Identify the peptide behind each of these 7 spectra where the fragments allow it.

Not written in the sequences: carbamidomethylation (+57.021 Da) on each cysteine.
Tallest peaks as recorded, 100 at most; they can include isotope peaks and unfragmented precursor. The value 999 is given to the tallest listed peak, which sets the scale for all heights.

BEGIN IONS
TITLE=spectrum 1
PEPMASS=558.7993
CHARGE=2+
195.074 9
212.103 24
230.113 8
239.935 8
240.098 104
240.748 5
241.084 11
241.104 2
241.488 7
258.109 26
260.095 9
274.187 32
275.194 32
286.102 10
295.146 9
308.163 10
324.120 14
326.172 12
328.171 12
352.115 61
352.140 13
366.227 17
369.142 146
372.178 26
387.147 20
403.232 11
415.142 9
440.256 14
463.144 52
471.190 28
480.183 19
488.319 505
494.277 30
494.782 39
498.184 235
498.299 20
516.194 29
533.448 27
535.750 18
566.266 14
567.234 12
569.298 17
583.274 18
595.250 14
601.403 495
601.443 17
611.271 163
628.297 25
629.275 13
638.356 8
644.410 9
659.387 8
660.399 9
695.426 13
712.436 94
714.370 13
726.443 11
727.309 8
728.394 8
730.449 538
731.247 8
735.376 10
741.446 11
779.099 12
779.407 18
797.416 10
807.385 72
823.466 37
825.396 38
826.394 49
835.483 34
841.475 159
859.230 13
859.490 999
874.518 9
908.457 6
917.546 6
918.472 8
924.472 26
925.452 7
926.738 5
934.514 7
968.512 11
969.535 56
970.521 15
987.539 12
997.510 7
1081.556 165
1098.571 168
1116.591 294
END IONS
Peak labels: a_2 (230.113), b_2-H2O (240.098), b_2-NH3 (241.084), b_2-H2O+i (241.104), b_2 (258.109), y_2 (274.187), b_3-H2O (369.142), int(EEL) (372.178), b_3 (387.147), y_3 (488.319), y_7(2+) (494.277), b_4-H2O (498.184), b_4 (516.194), y_4 (601.403), b_5-H2O (611.271), b_5 (629.275), y_5-H2O (712.436), y_5 (730.449), b_6-H2O (825.396), y_6-H2O (841.475), y_6 (859.490), b_7-H2O (924.472), b_7-NH3 (925.452), y_7-H2O (969.535), y_7-NH3 (970.521), y_7 (987.539), precursor (1116.591)
Top hit: EQEELK(hib)VR (confidence 90%)
Mods: hydroxyisobutyrylation on K6; Calculated monoisotopic mass: 1115.5823 Da

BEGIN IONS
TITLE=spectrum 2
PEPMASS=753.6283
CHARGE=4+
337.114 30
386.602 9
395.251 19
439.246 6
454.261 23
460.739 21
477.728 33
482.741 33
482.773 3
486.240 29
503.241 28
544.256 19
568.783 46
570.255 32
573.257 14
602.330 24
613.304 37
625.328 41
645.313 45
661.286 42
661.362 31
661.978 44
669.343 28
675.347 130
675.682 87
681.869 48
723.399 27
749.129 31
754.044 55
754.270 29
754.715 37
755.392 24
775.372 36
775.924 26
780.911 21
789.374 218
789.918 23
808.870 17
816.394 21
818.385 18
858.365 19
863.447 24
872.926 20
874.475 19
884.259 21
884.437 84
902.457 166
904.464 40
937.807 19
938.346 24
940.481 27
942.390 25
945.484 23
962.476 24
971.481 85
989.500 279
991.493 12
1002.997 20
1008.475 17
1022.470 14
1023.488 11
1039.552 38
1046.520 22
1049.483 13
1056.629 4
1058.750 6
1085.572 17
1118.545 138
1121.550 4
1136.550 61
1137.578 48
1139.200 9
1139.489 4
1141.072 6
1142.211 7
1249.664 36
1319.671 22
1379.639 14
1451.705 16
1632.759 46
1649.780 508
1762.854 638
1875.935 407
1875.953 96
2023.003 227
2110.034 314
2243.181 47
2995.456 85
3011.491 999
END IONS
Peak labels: b_4 (454.261), y_6(2+) (460.739), b_9-H2O(2+) (486.240), b_10(2+) (568.783), b_11(2+) (625.328), y_4 (661.362), b_12(2+) (681.869), b_13-H2O(2+) (723.399), precursor-H2O(4+) (749.129), y_5-NH3 (775.372), b_14-NH3(2+) (780.911), b_7 (789.374), y_12-H2O(2+) (816.394), y_13-H2O(2+) (872.926), b_8-H2O (884.437), b_8 (902.457), b_9-H2O (971.481), b_9 (989.500), y_15-H2O(2+) (1002.997), b_18(2+) (1046.520), b_10-H2O (1118.545), b_10 (1136.550), b_11 (1249.664), y_12-NH3 (1632.759), y_12 (1649.780), y_13 (1762.854), y_14 (1875.935), y_15 (2023.003), y_16 (2110.034), precursor (3011.491)
Top hit: KPVEGYDISFLITNFHTEQMYK(hib)HK (confidence 40%); or something unlisted (confidence 60%)

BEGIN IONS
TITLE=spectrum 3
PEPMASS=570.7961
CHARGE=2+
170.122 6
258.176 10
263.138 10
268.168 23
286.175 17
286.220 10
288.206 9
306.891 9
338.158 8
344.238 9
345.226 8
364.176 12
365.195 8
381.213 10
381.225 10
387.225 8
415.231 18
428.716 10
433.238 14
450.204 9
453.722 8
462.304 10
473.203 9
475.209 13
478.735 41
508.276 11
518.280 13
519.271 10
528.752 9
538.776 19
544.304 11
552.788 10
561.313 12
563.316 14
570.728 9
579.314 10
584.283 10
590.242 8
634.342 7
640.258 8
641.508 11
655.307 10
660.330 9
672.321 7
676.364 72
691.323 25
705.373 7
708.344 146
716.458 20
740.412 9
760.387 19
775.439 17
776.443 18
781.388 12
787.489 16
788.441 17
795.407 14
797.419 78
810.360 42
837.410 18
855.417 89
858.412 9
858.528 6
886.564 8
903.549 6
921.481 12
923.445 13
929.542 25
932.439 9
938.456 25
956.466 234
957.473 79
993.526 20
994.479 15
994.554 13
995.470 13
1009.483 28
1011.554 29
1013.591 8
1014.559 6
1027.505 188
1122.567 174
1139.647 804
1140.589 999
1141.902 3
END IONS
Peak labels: b_3-H2O (268.168), b_3 (286.175), y_3 (381.213), b_4-H2O (415.231), b_4 (433.238), int(FW(kyn)H) (475.209), y_7(2+) (478.735), y_4 (518.280), y_5-NH3 (691.323), y_5 (708.344), b_6 (760.387), y_6 (855.417), b_7 (923.445), y_7-H2O (938.456), y_7 (956.466), y_7+i (957.473), b_8 (994.479), y_8-H2O (1009.483), y_8 (1027.505), precursor (1140.589)
Top hit: LATFW(kyn)HYAK (confidence 90%)
Mods: oxidation to kynurenine on W5; Calculated monoisotopic mass: 1139.5764 Da

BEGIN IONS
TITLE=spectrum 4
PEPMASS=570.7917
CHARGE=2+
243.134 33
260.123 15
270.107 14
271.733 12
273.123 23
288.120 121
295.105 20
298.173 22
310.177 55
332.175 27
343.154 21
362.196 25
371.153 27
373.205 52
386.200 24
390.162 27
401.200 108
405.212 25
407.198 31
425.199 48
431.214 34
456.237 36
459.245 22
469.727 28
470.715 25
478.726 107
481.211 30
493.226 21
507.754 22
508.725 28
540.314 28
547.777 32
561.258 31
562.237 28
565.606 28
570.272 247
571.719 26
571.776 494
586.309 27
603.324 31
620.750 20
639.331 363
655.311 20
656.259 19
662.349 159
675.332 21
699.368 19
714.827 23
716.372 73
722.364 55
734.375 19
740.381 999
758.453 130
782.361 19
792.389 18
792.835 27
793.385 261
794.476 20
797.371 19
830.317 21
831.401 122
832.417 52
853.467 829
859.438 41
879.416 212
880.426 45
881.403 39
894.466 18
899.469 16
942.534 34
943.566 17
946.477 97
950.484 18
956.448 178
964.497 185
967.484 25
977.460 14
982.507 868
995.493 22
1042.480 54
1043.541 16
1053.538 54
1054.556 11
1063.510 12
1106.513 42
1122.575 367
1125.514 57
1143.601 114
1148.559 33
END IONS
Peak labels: int(EL) (243.134), a_3 (260.123), b_3-H2O (270.107), b_3 (288.120), y_2 (310.177), a_4 (373.205), b_4 (401.200), y_3-H2O (407.198), y_3 (425.199), int(TK(hib)D) (431.214), int(K(hib)DY) (493.226), y_4 (639.331), b_6-NH3 (699.368), b_6 (716.372), y_5-H2O (722.364), y_5 (740.381), b_7 (831.401), y_6 (853.467), y_7-H2O (964.497), b_8-NH3 (977.460), y_7 (982.507), y_8 (1053.538)
Top hit: SAELTK(hib)DYK (confidence 90%)
Mods: hydroxyisobutyrylation on K6; Calculated monoisotopic mass: 1139.5710 Da

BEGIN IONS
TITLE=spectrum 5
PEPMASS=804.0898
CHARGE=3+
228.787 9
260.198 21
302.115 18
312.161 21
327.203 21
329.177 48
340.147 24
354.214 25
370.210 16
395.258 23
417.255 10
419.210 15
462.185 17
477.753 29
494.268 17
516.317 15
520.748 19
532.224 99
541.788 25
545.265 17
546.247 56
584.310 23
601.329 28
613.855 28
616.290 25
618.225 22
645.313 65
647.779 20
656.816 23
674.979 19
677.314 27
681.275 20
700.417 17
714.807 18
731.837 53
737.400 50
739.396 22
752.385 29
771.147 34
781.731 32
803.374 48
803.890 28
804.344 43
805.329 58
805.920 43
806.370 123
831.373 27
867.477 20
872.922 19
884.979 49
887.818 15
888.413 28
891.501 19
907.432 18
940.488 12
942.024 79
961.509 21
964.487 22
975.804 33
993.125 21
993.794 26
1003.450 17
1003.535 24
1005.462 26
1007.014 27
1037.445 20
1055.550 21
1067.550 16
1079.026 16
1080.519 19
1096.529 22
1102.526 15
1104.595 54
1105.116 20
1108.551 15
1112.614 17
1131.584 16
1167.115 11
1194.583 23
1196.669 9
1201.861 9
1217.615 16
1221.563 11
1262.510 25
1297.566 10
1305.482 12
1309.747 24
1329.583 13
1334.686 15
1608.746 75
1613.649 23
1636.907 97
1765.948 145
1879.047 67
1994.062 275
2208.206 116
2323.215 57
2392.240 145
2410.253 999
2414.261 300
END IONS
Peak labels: y_2 (260.198), y_8(2+) (477.753), b_4 (532.224), b_5 (645.313), b_8 (1003.450), b_9 (1102.526), y_18(2+) (1104.595), y_14 (1636.907), y_15 (1765.948), y_16 (1879.047), y_17 (1994.062), y_18 (2208.206), y_19 (2323.215), precursor (2410.253)
Top hit: SDK(hib)DLETQVIQLNEQVHSLK (confidence 90%)
Mods: hydroxyisobutyrylation on K3; Calculated monoisotopic mass: 2409.2387 Da

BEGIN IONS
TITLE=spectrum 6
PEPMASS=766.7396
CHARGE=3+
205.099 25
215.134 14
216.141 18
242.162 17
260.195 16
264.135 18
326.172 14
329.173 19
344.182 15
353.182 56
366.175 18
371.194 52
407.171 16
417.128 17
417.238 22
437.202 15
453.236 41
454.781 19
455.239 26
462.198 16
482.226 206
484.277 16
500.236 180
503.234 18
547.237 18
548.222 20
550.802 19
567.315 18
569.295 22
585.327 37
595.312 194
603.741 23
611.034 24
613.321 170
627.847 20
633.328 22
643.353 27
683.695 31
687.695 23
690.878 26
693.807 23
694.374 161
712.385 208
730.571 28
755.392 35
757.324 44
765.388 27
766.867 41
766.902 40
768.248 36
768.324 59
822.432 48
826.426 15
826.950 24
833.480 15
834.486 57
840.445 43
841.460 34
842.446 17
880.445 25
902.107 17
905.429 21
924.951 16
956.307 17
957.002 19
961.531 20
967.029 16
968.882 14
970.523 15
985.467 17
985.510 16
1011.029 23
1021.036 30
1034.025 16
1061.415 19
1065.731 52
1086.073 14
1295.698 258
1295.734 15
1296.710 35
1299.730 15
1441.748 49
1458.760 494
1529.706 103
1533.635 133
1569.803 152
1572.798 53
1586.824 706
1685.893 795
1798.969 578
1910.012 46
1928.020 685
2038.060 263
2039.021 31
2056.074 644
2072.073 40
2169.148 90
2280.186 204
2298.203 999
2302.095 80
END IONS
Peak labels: y_2 (260.195), int(PVE) (326.172), b_3-H2O (353.182), int(VEH) (366.175), b_3 (371.194), y_6(2+) (417.238), b_4-H2O (482.226), int(LQEL) (484.277), b_4 (500.236), a_5 (585.327), b_5-H2O (595.312), b_5 (613.321), b_6-H2O (694.374), b_6 (712.385), b_7-H2O (822.432), y_6 (833.480), b_7 (840.445), y_7 (970.523), b_8-H2O (985.510), y_10 (1295.698), y_10+i (1296.710), y_11-NH3 (1441.748), y_11 (1458.760), y_12-NH3 (1569.803), y_12 (1586.824), y_13 (1685.893), y_14 (1798.969), y_15-H2O (1910.012), y_15 (1928.020), y_16-H2O (2038.060), b_16 (2039.021), y_16 (2056.074), y_17 (2169.148), precursor (2298.203)
Top hit: ELQELVQYPVEHPDK(hib)FLK (confidence 80%); or something unlisted (confidence 20%)

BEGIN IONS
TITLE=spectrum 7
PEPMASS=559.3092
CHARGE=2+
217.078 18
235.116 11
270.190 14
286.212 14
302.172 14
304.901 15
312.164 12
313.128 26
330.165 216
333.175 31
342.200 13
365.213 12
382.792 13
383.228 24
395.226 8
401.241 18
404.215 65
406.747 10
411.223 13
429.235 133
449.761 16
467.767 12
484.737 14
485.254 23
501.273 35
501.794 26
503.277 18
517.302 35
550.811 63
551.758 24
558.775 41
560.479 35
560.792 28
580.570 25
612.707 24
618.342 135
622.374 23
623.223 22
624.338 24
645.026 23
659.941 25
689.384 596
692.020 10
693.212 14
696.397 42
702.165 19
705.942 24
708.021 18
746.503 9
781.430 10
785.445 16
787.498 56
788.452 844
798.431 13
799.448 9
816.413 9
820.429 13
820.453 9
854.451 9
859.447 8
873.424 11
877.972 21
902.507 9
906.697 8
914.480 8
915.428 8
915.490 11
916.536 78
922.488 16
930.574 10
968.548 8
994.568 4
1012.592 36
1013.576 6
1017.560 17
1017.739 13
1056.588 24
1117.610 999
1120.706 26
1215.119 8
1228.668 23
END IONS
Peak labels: a_2 (302.172), b_2 (330.165), y_3 (333.175), a_3 (401.241), y_4 (404.215), b_3-H2O (411.223), b_3 (429.235), y_9(2+) (501.794), y_5 (517.302), y_6 (618.342), y_7 (689.384), b_6-H2O (696.397), b_7 (785.445), y_8 (788.452), b_8 (914.480), precursor (1117.610)
Top hit: DK(hib)VATLAEGK (confidence 90%)
Mods: hydroxyisobutyrylation on K2; Calculated monoisotopic mass: 1116.6027 Da

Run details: In terms of species, the sample is from Mus musculus. The study asks whether protein lactylation drives the transition from acute kidney injury to chronic kidney disease in mice. Severe and moderate ischemic AKI models (35 or 25 min bilateral renal ischemia) were compared, and the lactylome of kidney tissue was profiled over time after injury. Proteins were cut into peptides with trypsin. The measurements were made on timsTOF Pro. Note that fragments of known charge are reported as if singly charged.